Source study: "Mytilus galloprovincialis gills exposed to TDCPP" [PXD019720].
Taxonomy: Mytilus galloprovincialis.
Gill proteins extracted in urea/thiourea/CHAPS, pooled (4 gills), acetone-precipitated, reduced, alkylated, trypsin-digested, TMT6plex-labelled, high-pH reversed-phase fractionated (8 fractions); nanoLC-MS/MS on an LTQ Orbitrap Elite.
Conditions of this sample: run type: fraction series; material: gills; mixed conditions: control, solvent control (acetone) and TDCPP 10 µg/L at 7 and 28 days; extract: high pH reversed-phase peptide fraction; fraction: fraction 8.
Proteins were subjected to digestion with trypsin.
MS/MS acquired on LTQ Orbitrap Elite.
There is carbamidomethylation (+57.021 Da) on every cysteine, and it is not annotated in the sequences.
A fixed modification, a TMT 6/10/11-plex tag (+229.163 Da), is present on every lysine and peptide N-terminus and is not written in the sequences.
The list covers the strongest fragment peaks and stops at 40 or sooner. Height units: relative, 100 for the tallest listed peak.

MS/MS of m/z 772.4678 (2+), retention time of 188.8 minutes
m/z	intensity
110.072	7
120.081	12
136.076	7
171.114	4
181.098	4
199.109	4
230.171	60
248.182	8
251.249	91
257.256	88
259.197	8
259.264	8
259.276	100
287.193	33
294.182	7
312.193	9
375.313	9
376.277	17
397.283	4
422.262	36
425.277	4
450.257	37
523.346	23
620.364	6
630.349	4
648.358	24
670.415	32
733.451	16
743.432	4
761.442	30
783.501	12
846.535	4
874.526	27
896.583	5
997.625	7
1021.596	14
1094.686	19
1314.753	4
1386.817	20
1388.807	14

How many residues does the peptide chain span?
A total of 9 residues.

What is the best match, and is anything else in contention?
GYPTLLFFK [99%]

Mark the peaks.
120.081 (imm(F)); 136.076 (imm(Y)); 171.114 (int. PT-CO); 181.098 (int. PT-H2O); 199.109 (int. PT); 230.171 (tag ion); 259.197 (a1); 287.193 (b1); 294.182 (int. PTL-H2O); 312.193 (int. PTL); 376.277 (y1); 422.262 (a2); 425.277 (int. PTLL); 450.257 (b2); 523.346 (y2); 620.364 (a4); 630.349 (b4-H2O); 648.358 (b4); 670.415 (y3); 733.451 (a5); 743.432 (b5-H2O); 761.442 (b5); 783.501 (y4); 846.535 (a6); 874.526 (b6); 896.583 (y5); 997.625 (y6); 1021.596 (b7); 1094.686 (y7)